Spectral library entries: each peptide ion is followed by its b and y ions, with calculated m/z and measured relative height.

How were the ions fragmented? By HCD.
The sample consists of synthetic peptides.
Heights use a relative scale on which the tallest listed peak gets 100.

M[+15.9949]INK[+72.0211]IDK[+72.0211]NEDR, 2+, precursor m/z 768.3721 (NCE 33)
#1 Ion at 175.119, int. 54 [y1]
#2 Ion at 261.127, int. 27 [b2]
#3 Ion at 290.146, int. 13 [y2]
#4 Ion at 375.170, int. 16 [b3]
#5 Ion at 419.188, int. 7 [y3]
#6 Ion at 533.231, int. 17 [y4]
#7 Ion at 575.286, int. 24 [b4]
#8 Ion at 733.348, int. 46 [y5]
#9 Ion at 803.397, int. 3 [b6]
#10 Ion at 848.374, int. 100 [y6]
#11 Ion at 961.458, int. 71 [y7]
#12 Ion at 1161.575, int. 36 [y8]
#13 Ion at 1275.618, int. 77 [y9]
#14 Ion at 1388.702, int. 4 [y10]

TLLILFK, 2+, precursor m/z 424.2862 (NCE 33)
#1 Ion at 147.113, int. 37 [y1]
#2 Ion at 215.139, int. 64 [b2]
#3 Ion at 294.181, int. 100 [y2]
#4 Ion at 328.223, int. 9 [b3]
#5 Ion at 407.265, int. 71 [y3]
#6 Ion at 520.349, int. 35 [y4]
#7 Ion at 633.433, int. 76 [y5]

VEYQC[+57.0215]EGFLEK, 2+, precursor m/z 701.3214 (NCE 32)
#1 Ion at 147.113, int. 38 [y1]
#2 Ion at 229.118, int. 100 [b2]
#3 Ion at 276.155, int. 23 [y2]
#4 Ion at 389.239, int. 17 [y3]
#5 Ion at 392.182, int. 19 [b3]
#6 Ion at 441.705, int. 7 [y7²⁺]
#7 Ion at 505.734, int. 4 [y8²⁺]
#8 Ion at 520.240, int. 5 [b4]
#9 Ion at 536.308, int. 9 [y4]
#10 Ion at 587.266, int. 16 [y9²⁺]
#11 Ion at 593.329, int. 44 [y5]
#12 Ion at 722.372, int. 27 [y6]
#13 Ion at 882.403, int. 65 [y7]
#14 Ion at 1010.461, int. 22 [y8]
#15 Ion at 1173.525, int. 38 [y9]
#16 Ion at 1302.567, int. 6 [y10]

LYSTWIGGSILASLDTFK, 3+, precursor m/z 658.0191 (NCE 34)
#1 Ion at 147.113, int. 64 [y1]
#2 Ion at 277.155, int. 40 [b2]
#3 Ion at 294.181, int. 40 [y2]
#4 Ion at 395.229, int. 55 [y3]
#5 Ion at 510.256, int. 26 [y4]
#6 Ion at 623.340, int. 30 [y5]
#7 Ion at 710.372, int. 78 [y6]
#8 Ion at 781.409, int. 100 [y7]
#9 Ion at 894.493, int. 62 [y8]

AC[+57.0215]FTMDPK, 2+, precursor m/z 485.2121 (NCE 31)
#1 Ion at 147.113, int. 11 [y1]
#2 Ion at 232.075, int. 31 [b2]
#3 Ion at 244.166, int. 100 [y2]
#4 Ion at 359.193, int. 4 [y3]
#5 Ion at 379.143, int. 4 [b3]
#6 Ion at 449.694, int. 1 [y7²⁺]
#7 Ion at 480.191, int. 1 [b4]
#8 Ion at 490.233, int. 4 [y4]
#9 Ion at 591.281, int. 16 [y5]
#10 Ion at 726.259, int. 1 [b6]
#11 Ion at 738.349, int. 32 [y6]
#12 Ion at 823.311, int. 1 [b7]
#13 Ion at 898.380, int. 1 [y7]

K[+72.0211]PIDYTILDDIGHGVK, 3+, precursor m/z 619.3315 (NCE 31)
#1 Ion at 147.113, int. 99 [y1]
#2 Ion at 246.181, int. 18 [y2]
#3 Ion at 298.176, int. 15 [b2]
#4 Ion at 303.203, int. 8 [y3]
#5 Ion at 345.179, int. 12 [b5²⁺]
#6 Ion at 363.201, int. 1 [y7²⁺]
#7 Ion at 395.703, int. 13 [b6²⁺]
#8 Ion at 411.260, int. 4 [b3]
#9 Ion at 420.714, int. 5 [y8²⁺]
#10 Ion at 440.262, int. 20 [y4]
#11 Ion at 477.256, int. 8 [y9²⁺]
#12 Ion at 497.283, int. 50 [y5]
#13 Ion at 526.287, int. 14 [b4]
#14 Ion at 610.367, int. 72 [y6]
#15 Ion at 689.350, int. 25 [b5]
#16 Ion at 725.394, int. 33 [y7]
#17 Ion at 777.396, int. 23 [b13²⁺]
#18 Ion at 779.909, int. 12 [y14²⁺]
#19 Ion at 790.398, int. 27 [b6]
#20 Ion at 805.907, int. 3 [b14²⁺]
#21 Ion at 840.421, int. 29 [y8]
#22 Ion at 903.482, int. 17 [b7]
#23 Ion at 953.505, int. 100 [y9]
#24 Ion at 1066.589, int. 4 [y10]
#25 Ion at 1246.620, int. 6 [b10]

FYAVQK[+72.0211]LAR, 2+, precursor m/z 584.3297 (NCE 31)
#1 Ion at 175.119, int. 20 [y1]
#2 Ion at 246.156, int. 12 [y2]
#3 Ion at 311.139, int. 51 [b2]
#4 Ion at 344.211, int. 7 [y5²⁺]
#5 Ion at 359.240, int. 10 [y3]
#6 Ion at 382.176, int. 33 [b3]
#7 Ion at 393.745, int. 4 [y6²⁺]
#8 Ion at 429.264, int. 1 [y7²⁺]
#9 Ion at 481.245, int. 2 [b4]
#10 Ion at 497.274, int. 5 [b8²⁺]
#11 Ion at 510.795, int. 1 [y8²⁺]
#12 Ion at 559.356, int. 18 [y4]
#13 Ion at 609.303, int. 1 [b5]
#14 Ion at 687.415, int. 65 [y5]
#15 Ion at 786.483, int. 37 [y6]
#16 Ion at 857.520, int. 100 [y7]
#17 Ion at 922.503, int. 1 [b7]
#18 Ion at 993.540, int. 1 [b8]
#19 Ion at 1020.584, int. 13 [y8]

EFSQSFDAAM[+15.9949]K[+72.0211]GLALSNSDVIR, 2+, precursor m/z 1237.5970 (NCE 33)
#1 Ion at 175.119, int. 37 [y1]
#2 Ion at 277.118, int. 14 [b2]
#3 Ion at 288.203, int. 17 [y2]
#4 Ion at 387.271, int. 43 [y3]
#5 Ion at 589.330, int. 12 [y5]
#6 Ion at 703.373, int. 27 [y6]
#7 Ion at 790.405, int. 86 [y7]
#8 Ion at 903.489, int. 52 [y8]
#9 Ion at 974.527, int. 96 [y9]
#10 Ion at 1087.611, int. 27 [y10]
#11 Ion at 1144.632, int. 100 [y11]
#12 Ion at 1344.748, int. 54 [y12]
#13 Ion at 1491.784, int. 21 [y13]
#14 Ion at 1562.821, int. 13 [y14]
#15 Ion at 1633.858, int. 10 [y15]
#16 Ion at 1748.885, int. 9 [y16]

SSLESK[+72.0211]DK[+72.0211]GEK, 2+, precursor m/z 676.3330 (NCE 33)
#1 Ion at 147.113, int. 57 [y1]
#2 Ion at 175.071, int. 14 [b2]
#3 Ion at 276.155, int. 6 [y2]
#4 Ion at 288.155, int. 14 [b3]
#5 Ion at 333.177, int. 20 [y3]
#6 Ion at 417.198, int. 7 [b4]
#7 Ion at 468.238, int. 5 [y7²⁺]
#8 Ion at 533.293, int. 29 [y4]
#9 Ion at 589.301, int. 10 [y9²⁺]
#10 Ion at 648.320, int. 54 [y5]
#11 Ion at 848.436, int. 20 [y6]
#12 Ion at 935.468, int. 100 [y7]
#13 Ion at 1064.511, int. 70 [y8]
#14 Ion at 1177.595, int. 18 [y9]

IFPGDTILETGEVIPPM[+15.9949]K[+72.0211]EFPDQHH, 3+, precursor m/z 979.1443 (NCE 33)
#1 Ion at 156.077, int. 53 [y1]
#2 Ion at 261.160, int. 17 [b2]
#3 Ion at 293.136, int. 13 [y2]
#4 Ion at 421.194, int. 9 [y3]
#5 Ion at 631.309, int. 4 [b6]
#6 Ion at 633.274, int. 37 [y5]
#7 Ion at 677.298, int. 12 [y10²⁺]
#8 Ion at 725.825, int. 100 [y11²⁺]
#9 Ion at 744.393, int. 7 [b7]
#10 Ion at 780.342, int. 19 [y6]
#11 Ion at 909.385, int. 9 [y7]
#12 Ion at 1096.520, int. 6 [y18²⁺]
#13 Ion at 1109.501, int. 10 [y8]
#14 Ion at 1273.631, int. 8 [b12]
#15 Ion at 1289.610, int. 20 [y22²⁺]
#16 Ion at 1353.589, int. 18 [y10]
#17 Ion at 1450.642, int. 62 [y11]

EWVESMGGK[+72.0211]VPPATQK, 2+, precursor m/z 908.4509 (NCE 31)
#1 Ion at 147.113, int. 13 [y1]
#2 Ion at 275.171, int. 3 [y2]
#3 Ion at 316.129, int. 19 [b2]
#4 Ion at 376.219, int. 7 [y3]
#5 Ion at 415.198, int. 10 [b3]
#6 Ion at 447.256, int. 1 [y4]
#7 Ion at 544.240, int. 4 [b4]
#8 Ion at 544.309, int. 9 [y5]
#9 Ion at 588.274, int. 1 [b10²⁺]
#10 Ion at 641.362, int. 100 [y6]
#11 Ion at 685.326, int. 1 [b12²⁺]
#12 Ion at 701.356, int. 1 [y13²⁺]
#13 Ion at 740.430, int. 7 [y7]
#14 Ion at 762.313, int. 3 [b6]
#15 Ion at 819.334, int. 1 [b7]
#16 Ion at 940.546, int. 3 [y8]
#17 Ion at 997.568, int. 4 [y9]
#18 Ion at 1054.589, int. 6 [y10]
#19 Ion at 1076.472, int. 2 [b9]
#20 Ion at 1175.540, int. 1 [b10]
#21 Ion at 1185.630, int. 3 [y11]
#22 Ion at 1272.593, int. 1 [b11]
#23 Ion at 1272.662, int. 1 [y12]
#24 Ion at 1401.704, int. 3 [y13]
#25 Ion at 1440.683, int. 1 [b13]

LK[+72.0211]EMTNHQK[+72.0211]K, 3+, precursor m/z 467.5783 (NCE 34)
#1 Ion at 147.113, int. 54 [y1]
#2 Ion at 306.677, int. 51 [y4²⁺]
#3 Ion at 314.207, int. 52 [b2]
#4 Ion at 347.229, int. 99 [y2]
#5 Ion at 363.698, int. 12 [y5²⁺]
#6 Ion at 414.222, int. 33 [y6²⁺]
#7 Ion at 443.250, int. 36 [b3]
#8 Ion at 475.287, int. 52 [y3]
#9 Ion at 479.742, int. 58 [y7²⁺]
#10 Ion at 544.264, int. 30 [y8²⁺]
#11 Ion at 612.346, int. 58 [y4]
#12 Ion at 644.322, int. 67 [y9²⁺]
#13 Ion at 726.389, int. 43 [y5]
#14 Ion at 827.437, int. 100 [y6]
#15 Ion at 958.477, int. 85 [y7]
#16 Ion at 1087.520, int. 36 [y8]

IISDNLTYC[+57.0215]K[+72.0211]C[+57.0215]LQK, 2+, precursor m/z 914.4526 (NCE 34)
#1 Ion at 147.113, int. 46 [y1]
#2 Ion at 227.175, int. 100 [b2]
#3 Ion at 275.171, int. 45 [y2]
#4 Ion at 314.207, int. 30 [b3]
#5 Ion at 388.255, int. 43 [y3]
#6 Ion at 429.234, int. 8 [b4]
#7 Ion at 543.277, int. 42 [b5]
#8 Ion at 548.286, int. 7 [y4]
#9 Ion at 656.361, int. 11 [b6]
#10 Ion at 841.400, int. 10 [b13²⁺]
#11 Ion at 1399.671, int. 58 [y10]
#12 Ion at 1514.698, int. 23 [y11]